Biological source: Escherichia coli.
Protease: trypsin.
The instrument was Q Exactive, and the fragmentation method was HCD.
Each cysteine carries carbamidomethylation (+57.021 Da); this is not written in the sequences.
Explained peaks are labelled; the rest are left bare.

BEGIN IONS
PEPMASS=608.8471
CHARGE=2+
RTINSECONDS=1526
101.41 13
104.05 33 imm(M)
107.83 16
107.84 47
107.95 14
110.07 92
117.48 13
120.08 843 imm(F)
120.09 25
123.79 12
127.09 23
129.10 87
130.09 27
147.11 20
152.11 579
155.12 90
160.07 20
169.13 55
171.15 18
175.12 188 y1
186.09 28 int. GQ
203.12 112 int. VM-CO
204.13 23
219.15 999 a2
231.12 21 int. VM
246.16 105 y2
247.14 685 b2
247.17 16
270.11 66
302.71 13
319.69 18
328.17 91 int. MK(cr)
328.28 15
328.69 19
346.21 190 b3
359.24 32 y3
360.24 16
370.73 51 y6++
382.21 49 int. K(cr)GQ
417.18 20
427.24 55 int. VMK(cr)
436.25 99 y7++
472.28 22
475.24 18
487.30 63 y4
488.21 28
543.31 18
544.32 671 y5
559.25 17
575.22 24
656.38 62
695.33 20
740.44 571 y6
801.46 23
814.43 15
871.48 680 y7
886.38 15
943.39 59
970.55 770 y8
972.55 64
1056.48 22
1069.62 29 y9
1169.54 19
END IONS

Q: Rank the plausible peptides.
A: FVVMK(cr)GQIAR
Confidence: 99%

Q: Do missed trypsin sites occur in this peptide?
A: The peptide contains none.